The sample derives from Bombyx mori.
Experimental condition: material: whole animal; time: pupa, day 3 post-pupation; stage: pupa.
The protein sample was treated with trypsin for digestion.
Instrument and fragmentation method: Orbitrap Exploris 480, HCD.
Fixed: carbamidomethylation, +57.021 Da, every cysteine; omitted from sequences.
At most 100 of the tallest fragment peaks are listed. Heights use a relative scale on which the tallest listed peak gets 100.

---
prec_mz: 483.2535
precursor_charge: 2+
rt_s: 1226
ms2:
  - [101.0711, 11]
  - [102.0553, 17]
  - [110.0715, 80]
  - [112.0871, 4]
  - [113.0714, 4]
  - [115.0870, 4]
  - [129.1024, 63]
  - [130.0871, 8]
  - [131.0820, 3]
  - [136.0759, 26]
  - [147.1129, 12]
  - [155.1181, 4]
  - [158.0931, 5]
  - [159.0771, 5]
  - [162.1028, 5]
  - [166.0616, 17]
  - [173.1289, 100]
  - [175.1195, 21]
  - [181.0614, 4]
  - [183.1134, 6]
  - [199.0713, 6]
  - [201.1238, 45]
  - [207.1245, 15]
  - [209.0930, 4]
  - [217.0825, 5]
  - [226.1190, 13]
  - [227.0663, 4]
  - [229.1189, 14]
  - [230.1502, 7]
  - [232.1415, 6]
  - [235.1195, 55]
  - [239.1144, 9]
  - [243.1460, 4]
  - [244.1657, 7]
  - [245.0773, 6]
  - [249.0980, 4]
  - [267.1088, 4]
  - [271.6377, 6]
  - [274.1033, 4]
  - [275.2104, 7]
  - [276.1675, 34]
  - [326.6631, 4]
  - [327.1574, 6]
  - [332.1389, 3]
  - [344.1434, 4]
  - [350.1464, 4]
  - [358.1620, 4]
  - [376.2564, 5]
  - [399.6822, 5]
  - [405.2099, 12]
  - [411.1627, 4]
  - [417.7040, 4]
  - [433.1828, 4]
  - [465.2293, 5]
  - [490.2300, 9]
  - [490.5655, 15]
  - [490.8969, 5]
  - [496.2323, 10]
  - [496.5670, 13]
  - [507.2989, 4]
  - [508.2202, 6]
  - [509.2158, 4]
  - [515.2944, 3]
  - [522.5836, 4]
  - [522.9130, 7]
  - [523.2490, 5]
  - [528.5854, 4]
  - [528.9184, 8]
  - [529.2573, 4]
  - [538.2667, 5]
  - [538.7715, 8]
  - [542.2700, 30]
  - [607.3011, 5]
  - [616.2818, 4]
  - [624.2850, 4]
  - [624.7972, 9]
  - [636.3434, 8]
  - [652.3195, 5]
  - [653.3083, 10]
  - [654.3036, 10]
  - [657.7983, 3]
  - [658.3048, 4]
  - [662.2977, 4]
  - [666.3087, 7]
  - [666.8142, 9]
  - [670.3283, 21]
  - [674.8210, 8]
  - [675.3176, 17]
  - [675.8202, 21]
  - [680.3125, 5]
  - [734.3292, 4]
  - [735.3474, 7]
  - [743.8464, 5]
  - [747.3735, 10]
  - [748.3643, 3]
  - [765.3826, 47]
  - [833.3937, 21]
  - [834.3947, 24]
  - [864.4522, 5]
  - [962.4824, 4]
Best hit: TVEEMTKK
Estimated confidence: 99%
Modifications: none
Precursor error: +2.6 ppm
Intensity explained: 30%
Protein's organism: Bombyx mori
Precursor neutral mass: 964.492 Da
Stretches of unproven order: none
Annotation:
102.0553 → imm(E)
129.1024 → y1-H2O+
130.0871 → y1-NH3+
147.1129 → y1+
173.1289 → a2+
183.1134 → b2-H2O+
201.1238 → b2+
275.2104 → y2+
358.1620 → int VEE
376.2564 → y3+
507.2989 → y4+
636.3434 → y5+
747.3735 → y6-H2O+
748.3643 → y6-NH3+
765.3826 → y6+
864.4522 → y7+
Looks chimeric with: VEDPHTGDNKYQHETR [z=4] - y1+ 175.1195, b2+ 229.1189, y2+ 276.1675, b3+ 344.1434, y3+ 405.2099, y4+ 542.2700, y5+ 670.3283, y6+ 833.3937